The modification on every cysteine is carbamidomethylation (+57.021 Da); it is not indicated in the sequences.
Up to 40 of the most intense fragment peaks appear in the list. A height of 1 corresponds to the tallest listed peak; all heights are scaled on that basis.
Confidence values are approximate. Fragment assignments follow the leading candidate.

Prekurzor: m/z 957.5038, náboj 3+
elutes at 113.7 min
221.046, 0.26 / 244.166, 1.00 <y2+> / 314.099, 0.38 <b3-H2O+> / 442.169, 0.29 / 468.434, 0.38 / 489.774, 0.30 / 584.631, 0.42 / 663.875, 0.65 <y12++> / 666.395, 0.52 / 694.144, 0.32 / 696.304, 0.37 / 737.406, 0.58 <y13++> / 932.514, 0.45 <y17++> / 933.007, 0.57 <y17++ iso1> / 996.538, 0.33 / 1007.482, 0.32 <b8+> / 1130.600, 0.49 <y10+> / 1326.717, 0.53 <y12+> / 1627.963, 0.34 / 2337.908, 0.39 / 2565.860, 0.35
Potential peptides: {"EDSWTLFKPPPVFPVDNSSAK[Lactyl]IVPK": "35%"}
Neutral mass: 2869.490 Da

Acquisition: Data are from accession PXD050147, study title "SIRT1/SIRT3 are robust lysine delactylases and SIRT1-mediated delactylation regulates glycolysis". The sample was obtained from Homo sapiens. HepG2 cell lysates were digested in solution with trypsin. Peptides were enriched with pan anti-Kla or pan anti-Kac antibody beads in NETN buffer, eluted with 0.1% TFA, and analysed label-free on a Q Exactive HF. Experimental condition: strain: HepG2; material: cells; health: hepatoblastoma; genotype: SIRT1 knockout; extract: lysine lactylation peptide enrichment (pan anti-Kla). Cleaved with trypsin. Which instrument and fragmentation? Q Exactive HF and HCD.